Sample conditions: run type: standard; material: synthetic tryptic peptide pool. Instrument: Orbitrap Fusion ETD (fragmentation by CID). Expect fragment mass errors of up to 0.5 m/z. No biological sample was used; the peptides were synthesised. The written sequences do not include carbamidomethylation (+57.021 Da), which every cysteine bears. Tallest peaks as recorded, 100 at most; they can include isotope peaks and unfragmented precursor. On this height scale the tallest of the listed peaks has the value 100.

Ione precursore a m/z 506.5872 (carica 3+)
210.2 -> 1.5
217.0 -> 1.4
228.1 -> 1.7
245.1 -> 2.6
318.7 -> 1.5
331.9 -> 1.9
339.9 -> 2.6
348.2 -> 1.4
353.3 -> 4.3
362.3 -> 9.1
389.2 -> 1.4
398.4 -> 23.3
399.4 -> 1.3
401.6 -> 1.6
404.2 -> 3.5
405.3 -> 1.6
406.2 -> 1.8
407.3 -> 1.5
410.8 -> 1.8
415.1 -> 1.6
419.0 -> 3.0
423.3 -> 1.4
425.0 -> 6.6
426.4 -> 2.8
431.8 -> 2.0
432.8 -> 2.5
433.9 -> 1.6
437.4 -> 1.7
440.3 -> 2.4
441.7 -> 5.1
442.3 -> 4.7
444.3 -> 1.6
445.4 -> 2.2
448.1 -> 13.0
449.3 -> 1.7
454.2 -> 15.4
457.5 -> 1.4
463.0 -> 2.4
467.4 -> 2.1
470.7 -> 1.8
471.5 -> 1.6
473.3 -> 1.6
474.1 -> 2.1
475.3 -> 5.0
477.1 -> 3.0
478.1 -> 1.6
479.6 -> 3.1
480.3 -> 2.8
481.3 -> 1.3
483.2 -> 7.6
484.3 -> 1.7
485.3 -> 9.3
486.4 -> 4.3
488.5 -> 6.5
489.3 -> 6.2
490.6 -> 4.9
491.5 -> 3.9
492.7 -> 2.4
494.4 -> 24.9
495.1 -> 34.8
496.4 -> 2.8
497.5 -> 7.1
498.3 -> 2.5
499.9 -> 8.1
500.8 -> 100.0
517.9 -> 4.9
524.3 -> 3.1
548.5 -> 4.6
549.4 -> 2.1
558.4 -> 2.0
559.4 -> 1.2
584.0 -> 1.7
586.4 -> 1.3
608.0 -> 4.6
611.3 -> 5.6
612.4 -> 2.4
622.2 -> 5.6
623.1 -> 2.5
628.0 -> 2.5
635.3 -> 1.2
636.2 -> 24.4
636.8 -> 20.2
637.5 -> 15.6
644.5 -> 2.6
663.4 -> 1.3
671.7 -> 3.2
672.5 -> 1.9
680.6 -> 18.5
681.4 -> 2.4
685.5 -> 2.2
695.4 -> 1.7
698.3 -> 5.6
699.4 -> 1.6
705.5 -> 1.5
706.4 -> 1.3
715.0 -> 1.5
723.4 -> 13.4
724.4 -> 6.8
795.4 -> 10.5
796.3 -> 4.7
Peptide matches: {"ASSPRHSPSSSYVR": "99%"}
Chemical formula: C63H100N22O22; Precursor error: +1.0 ppm; Matched intensity: 47%; Neutral mass: 1516.740 Da; Residues whose order the peaks leave open: A1-S2, P4-H6, S11-R14
Peak labels: 362.3 (b7 2+), 398.4 (y7 2+), 441.7 (y8 2+), 454.2 (b9 2+ or y12 3+), 500.8 (prec-H2O 3+), 524.3 (y4), 611.3 (y5), 612.4 (y5 13C), 636.2 (b6), 636.8 (y11 2+), 680.6 (y12 2+), 698.3 (y6), 699.4 (y6 13C), 723.4 (b7), 724.4 (b7 13C), 795.4 (y7), 796.3 (y7 13C)